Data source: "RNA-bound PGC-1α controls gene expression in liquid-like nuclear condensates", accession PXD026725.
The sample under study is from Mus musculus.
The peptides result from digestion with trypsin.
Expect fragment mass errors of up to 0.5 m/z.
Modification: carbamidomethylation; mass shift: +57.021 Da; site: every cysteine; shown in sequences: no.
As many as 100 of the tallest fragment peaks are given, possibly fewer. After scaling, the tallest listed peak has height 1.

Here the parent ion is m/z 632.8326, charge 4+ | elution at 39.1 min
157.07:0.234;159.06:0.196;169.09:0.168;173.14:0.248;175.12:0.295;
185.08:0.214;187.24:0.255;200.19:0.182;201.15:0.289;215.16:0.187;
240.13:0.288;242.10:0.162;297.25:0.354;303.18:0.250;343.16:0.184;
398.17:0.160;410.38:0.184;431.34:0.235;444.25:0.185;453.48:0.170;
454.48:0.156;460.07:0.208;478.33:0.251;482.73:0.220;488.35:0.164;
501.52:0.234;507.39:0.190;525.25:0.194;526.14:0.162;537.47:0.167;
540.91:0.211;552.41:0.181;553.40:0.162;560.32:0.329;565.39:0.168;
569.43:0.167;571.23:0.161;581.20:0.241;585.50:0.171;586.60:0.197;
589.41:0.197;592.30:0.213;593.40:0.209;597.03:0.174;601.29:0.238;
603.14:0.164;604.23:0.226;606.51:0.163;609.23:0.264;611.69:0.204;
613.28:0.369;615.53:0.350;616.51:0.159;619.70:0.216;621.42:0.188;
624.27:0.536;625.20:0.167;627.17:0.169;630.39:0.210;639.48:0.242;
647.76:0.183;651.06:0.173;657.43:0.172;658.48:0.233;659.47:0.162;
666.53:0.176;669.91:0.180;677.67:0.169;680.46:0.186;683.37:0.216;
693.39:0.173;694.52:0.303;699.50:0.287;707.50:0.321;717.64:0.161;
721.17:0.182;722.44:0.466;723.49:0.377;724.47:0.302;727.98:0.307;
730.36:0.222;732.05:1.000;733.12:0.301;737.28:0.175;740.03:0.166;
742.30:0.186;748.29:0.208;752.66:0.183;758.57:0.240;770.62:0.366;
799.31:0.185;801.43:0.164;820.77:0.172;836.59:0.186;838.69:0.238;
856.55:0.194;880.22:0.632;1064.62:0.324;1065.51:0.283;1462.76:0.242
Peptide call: KTLQVSLPAKPANDNDEFEKQR - near certain
Bond coverage: 11 of 21
Taxon: Mus musculus
Observed mass: 2527.301 Da
Fragment assignments: [(175.12, "y1"), (303.18, "y2"), (431.34, "y3"), (560.32, "y4"), (707.50, "y5"), (1065.51, "y8"), (683.37, "y11^2"), (1462.76, "y12"), (732.05, "y12^2"), (880.22, "y15^2"), (343.16, "b3"), (657.43, "b6"), (770.62, "b7")]